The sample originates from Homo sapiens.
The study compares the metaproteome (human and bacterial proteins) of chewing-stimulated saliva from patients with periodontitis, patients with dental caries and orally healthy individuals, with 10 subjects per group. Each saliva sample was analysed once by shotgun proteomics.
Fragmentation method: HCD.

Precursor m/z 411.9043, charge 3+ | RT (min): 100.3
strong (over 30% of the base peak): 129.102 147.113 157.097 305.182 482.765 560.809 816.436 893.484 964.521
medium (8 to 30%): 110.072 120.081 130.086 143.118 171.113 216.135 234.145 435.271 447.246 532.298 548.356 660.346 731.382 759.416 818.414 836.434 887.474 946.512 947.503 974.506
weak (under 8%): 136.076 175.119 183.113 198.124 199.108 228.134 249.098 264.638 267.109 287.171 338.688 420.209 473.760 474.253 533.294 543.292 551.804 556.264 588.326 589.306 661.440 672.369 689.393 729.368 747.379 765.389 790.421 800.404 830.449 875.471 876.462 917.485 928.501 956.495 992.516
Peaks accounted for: [(147.113, "y1"), (234.145, "y2"), (305.182, "y3"), (420.209, "y4"), (533.294, "y5"), (689.393, "y6"), (893.484, "y8"), (447.246, "y8^2"), (964.521, "y9"), (482.765, "y9^2"), (532.298, "y10^2"), (560.809, "y11^2"), (171.113, "b2"), (129.102, "y1-H2O"), (130.086, "y1-NH3"), (216.135, "y2-H2O"), (287.171, "y3-H2O"), (672.369, "y6-NH3"), (875.471, "y8-H2O"), (876.462, "y8-NH3"), (946.512, "y9-H2O"), (947.503, "y9-NH3"), (473.760, "y9-H2O^2"), (474.253, "y9-NH3^2"), (551.804, "y11-H2O^2"), (143.118, "a2"), (157.097, "internal-GV"), (228.134, "internal-GVA"), (120.081, "imm(F)")]
Best candidate: IGVAGFRIDASK 0.50; IGVAGFRLDASK 0.50